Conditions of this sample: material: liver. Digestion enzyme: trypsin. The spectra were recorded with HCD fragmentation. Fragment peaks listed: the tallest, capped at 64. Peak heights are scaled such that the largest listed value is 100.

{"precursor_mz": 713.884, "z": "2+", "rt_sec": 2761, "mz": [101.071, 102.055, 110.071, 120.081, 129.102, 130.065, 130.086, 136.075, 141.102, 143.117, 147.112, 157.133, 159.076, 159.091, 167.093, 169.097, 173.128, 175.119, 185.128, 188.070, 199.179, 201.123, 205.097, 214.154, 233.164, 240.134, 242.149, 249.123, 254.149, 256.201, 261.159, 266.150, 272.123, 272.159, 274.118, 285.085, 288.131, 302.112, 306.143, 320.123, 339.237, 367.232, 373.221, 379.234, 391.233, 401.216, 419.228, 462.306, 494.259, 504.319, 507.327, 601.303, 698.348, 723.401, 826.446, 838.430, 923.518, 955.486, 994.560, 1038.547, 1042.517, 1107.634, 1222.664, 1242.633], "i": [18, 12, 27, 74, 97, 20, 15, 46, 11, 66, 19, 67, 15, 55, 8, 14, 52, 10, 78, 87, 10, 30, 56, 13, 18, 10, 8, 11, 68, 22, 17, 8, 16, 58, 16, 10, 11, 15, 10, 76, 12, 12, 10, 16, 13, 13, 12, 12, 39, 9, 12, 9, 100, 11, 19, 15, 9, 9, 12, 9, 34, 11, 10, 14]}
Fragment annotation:
mz,ion
205.097,y1
320.123,y2
698.348,y6
826.446,y7
955.486,y8
1042.517,y9
1242.633,y11
185.128,b2
272.159,b3
923.518,b9
994.560,b10
1107.634,b11
1222.664,b12
302.112,y2-H2O
254.149,b3-H2O
367.232,b4-H2O
157.133,a2
141.102,int(PA-CO)
159.076,int(AS)
169.097,int(PA)
173.128,int(SL-CO)
201.123,int(SL)
266.150,int(PPA)
379.234,int(PPAI)
494.259,int(PPAID)
102.055,imm(E)
159.091,imm(W)
Call: LASLSEKPPAIDW (99%)
Chemical formula: C66H103N15O20
Matched intensity: 53%
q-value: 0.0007
Neutral mass: 1425.753 Da
Cleavage: one end was not made by the enzyme
Residues whose order the peaks leave open: L1-A2